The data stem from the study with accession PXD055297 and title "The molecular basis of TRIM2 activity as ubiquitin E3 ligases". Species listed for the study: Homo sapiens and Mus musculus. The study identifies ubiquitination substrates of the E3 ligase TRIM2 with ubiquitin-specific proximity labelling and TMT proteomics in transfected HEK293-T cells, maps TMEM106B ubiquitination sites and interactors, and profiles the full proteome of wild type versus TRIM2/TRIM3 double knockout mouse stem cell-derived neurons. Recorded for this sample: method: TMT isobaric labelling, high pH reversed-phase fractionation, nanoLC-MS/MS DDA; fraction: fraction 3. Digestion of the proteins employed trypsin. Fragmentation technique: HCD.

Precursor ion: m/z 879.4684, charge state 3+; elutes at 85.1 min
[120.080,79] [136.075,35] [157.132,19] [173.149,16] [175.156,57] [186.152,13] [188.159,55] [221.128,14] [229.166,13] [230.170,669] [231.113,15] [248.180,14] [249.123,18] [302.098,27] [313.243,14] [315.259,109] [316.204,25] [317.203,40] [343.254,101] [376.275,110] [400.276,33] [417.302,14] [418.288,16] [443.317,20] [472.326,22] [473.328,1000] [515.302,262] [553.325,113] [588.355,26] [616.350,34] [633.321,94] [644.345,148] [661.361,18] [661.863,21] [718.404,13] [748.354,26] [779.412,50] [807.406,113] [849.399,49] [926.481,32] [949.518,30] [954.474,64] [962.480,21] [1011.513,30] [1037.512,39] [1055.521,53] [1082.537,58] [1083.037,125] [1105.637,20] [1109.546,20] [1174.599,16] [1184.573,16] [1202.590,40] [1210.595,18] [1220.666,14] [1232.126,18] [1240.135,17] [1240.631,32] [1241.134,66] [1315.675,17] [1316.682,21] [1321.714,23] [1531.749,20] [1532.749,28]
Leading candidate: [+229.1629]-IGDEYFTFITDC[+57.0215]K[+229.1629]DPK[+229.1629]
Confidence: confident
Formula: C112[13C]12H189N22[15N]3O35S | Precursor error: +0.8 ppm | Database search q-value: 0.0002 | Precursor neutral mass: 2635.383 Da | Residues the ladder does not order: C12-K13
Peak annotations: 120.080 -> immonium F; 136.075 -> immonium Y; 221.128 -> int. FT-CO; 230.170 -> whole tag; 231.113 -> int. FT-H2O; 249.123 -> int. FT; 302.098 -> int. GDE; 315.259 -> a1+; 343.254 -> b1+; 376.275 -> y1+; 400.276 -> b2+; 473.328 -> y2+; 515.302 -> b3+; 553.325 -> y5++; 588.355 -> y3+; 616.350 -> a4+; 633.321 -> int. DC[+57.0215]K[+229.1629]; 644.345 -> b4+; 661.361 -> y7++; 661.863 -> y7++ 13C; 748.354 -> int. DC[+57.0215]K[+229.1629]D; 779.412 -> a5+; 807.406 -> b5+; 926.481 -> a6+; 954.474 -> b6+; 1037.512 -> b7-H2O+; 1055.521 -> b7+; 1082.537 -> b14++; 1083.037 -> b14++ 13C; 1105.637 -> y5+; 1174.599 -> a8+; 1184.573 -> b8-H2O+; 1202.590 -> b8+; 1220.666 -> y6+; 1315.675 -> b9+; 1316.682 -> b9+ 13C; 1321.714 -> y7+; 1531.749 -> b11+; 1532.749 -> b11+ 13C